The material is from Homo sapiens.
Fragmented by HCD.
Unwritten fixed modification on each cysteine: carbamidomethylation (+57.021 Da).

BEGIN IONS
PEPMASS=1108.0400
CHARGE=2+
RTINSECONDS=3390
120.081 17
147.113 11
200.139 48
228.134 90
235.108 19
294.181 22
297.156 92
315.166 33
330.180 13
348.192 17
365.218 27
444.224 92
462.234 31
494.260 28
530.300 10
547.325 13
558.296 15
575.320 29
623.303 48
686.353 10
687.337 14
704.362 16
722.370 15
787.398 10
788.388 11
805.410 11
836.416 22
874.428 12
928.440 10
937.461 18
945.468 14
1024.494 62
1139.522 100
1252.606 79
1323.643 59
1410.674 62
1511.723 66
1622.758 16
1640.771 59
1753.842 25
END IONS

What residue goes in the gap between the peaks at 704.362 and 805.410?
The gap equals 101.048 and corresponds to threonine (T), which has a residue mass of 101.048.

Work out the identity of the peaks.
ion	m/z
y1	147.113
y2	294.181
y3	365.218
y4	494.260
y5	623.303
y6	722.370
y7	836.416
y8	937.461
y9	1024.494
y10	1139.522
y11	1252.606
y12	1323.643
y13	1410.674
y14	1511.723
y15	1640.771
y16	1753.842
b2	228.134
b3	315.166
b4	462.234
b5	575.320
b6	704.362
b7	805.410
y3-NH3	348.192
y15-H2O	1622.758
b3-H2O	297.156
b4-H2O	444.224
b5-NH3	558.296
b6-H2O	686.353
b6-NH3	687.337
b7-H2O	787.398
b7-NH3	788.388
b8-H2O	874.428
b9-H2O	945.468
a2	200.139
a5	547.325
int SF	235.108
imm. F	120.081

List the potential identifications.
- NLSFIETSALDSTNVEEAFK, firm, 99%

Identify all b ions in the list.
b2, b3, b4, b5, b6 and b7.

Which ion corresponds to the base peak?
You are looking at y10 at m/z 1139.522, which corresponds to the last 10 residues (DSTNVEEAFK), charge 1+.